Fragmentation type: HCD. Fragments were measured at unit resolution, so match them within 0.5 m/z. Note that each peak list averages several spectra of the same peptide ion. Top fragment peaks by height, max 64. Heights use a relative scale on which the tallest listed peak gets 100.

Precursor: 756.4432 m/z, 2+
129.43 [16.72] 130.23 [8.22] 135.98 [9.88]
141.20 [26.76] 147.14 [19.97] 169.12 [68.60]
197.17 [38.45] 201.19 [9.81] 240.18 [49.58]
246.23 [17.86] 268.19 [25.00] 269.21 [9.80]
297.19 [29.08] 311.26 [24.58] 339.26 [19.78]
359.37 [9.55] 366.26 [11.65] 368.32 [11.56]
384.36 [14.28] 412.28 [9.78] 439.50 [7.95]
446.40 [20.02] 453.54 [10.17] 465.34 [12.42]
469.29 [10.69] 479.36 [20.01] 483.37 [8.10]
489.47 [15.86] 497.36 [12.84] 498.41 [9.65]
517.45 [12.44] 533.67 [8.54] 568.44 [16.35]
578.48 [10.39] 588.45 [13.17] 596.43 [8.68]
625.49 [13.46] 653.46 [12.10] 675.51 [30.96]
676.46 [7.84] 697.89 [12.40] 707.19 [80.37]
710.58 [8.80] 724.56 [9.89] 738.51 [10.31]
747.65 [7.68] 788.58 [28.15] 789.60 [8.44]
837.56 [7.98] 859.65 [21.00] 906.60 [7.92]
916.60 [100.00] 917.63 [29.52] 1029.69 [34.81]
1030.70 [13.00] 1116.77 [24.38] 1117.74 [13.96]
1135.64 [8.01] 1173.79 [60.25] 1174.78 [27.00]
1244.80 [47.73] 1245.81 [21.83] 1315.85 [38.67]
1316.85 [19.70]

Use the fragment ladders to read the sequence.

Since the precursor at m/z 756.4432 has charge 2+, its neutral mass is 1510.872 Da.

y ions read from the C-terminal end; the starting point is water plus a proton (19.018):
y1 147.14: +128.12 = K/Q
y2 246.23: +99.09 = V
y3 359.37: +113.14 = L/I
y4 446.40: +87.03 = S
y5 517.45: +71.05 = A
y6 588.45: +71.00 = A
y7 675.51: +87.06 = S
y8 788.58: +113.07 = L/I
y9 859.65: +71.07 = A
y10 916.60: +56.95 = G
y11 1029.69: +113.09 = L/I
y12 1116.77: +87.08 = S
y13 1173.79: +57.02 = G
y14 1244.80: +71.01 = A
y15 1315.85: +71.05 = A
Remainder from the last y ion to MH+: 196.03 = a gap that fits P + V (order open)

b ladder from the N-terminus, baseline proton = 1.007:
b2 197.17: +196.16 = a gap that fits P + V (order open)
b3 268.19: +71.02 = A
b4 339.26: +71.07 = A
b6 483.37: +144.11 = a gap that fits G + S (order open)
b7 596.43: +113.06 = L/I
b8 653.46: +57.03 = G
b9 724.56: +71.10 = A
b10 837.56: +113.00 = L/I

Combined: <196.16>AAGSLGALSAASLV(K/Q). These steps give only the mass of each gap. Leu and Ile weigh the same, so both are written L.

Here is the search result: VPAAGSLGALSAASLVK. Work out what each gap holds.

196.16 Da is VP, whose residues add up to 196.121.
Whole peptide: calculated 1510.872 Da, measured 1510.872.

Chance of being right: 99%
Fragment annotation:
ion	m/z
y_1	147.14
a_2	169.12
b_2	197.17
a_3	240.18
y_2	246.23
b_3	268.19
a_4	311.26
b_4	339.26
y_3	359.37
a_5	368.32
y_4	446.40
b_6-H2O	465.34
b_6	483.37
y_5	517.45
a_7	568.44
b_7-H2O or y_13-H2O++	578.48
y_6	588.45
b_7	596.43
a_8	625.49
b_8	653.46
y_7	675.51
y_7 13C	676.46
y_16++	707.19
b_9	724.56
p-H2O++	747.65
y_8	788.58
y_8 13C	789.60
b_10	837.56
y_9	859.65
b_11-H2O	906.60
y_10	916.60
y_10 13C	917.63
y_11	1029.69
y_11 13C	1030.70
y_12	1116.77
y_12 13C	1117.74
b_14-H2O	1135.64
y_13	1173.79
y_13 13C	1174.78
y_14	1244.80
y_14 13C	1245.81
y_15	1315.85
y_15 13C	1316.85